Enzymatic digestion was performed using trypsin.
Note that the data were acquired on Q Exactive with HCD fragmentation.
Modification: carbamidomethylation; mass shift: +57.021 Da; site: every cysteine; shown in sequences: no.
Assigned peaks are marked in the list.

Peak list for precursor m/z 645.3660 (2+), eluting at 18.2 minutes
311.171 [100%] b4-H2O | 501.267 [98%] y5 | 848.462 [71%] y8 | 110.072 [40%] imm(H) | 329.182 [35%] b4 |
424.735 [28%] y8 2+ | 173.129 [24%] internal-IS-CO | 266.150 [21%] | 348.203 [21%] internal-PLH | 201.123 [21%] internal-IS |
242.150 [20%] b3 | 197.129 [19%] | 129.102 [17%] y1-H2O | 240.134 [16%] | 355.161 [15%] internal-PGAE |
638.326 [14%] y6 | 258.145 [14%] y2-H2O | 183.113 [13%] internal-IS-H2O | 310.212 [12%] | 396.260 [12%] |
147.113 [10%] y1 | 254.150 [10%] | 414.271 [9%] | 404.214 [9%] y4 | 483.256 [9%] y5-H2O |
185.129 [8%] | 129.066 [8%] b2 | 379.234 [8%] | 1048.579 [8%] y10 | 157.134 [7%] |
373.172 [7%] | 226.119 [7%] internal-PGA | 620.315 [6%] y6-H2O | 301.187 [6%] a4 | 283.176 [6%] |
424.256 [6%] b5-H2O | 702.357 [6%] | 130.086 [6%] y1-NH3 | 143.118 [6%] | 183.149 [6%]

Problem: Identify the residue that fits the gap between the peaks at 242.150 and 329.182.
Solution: It works out to 87.032, which fits serine (S) (residue mass 87.032).

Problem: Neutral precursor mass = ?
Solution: Neutral mass: 1288.717 Da; formula: (m/z − 1.00728) × 2.

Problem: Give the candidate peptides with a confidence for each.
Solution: AGISIPLHPGAEK
Certainty: 99%